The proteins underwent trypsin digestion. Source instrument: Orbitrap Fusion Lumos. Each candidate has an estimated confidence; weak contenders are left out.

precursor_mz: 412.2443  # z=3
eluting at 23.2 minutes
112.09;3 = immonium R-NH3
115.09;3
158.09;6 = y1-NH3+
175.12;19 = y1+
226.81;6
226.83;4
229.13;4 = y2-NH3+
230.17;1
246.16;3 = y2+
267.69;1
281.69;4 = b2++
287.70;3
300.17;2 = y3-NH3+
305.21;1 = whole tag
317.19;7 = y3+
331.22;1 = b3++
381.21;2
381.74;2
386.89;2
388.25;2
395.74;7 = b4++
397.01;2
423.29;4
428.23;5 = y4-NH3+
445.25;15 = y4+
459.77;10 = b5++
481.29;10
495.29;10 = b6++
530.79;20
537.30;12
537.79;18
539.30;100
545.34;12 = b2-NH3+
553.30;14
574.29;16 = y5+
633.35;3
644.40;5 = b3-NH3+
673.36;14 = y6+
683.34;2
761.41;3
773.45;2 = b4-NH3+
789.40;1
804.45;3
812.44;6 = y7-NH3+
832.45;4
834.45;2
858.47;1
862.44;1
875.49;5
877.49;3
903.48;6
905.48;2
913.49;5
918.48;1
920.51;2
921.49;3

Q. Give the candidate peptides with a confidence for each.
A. [TMTpro]-TRVEQAAR, almost certain, 99%

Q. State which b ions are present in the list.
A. b2, b3, b4, b5 and b6.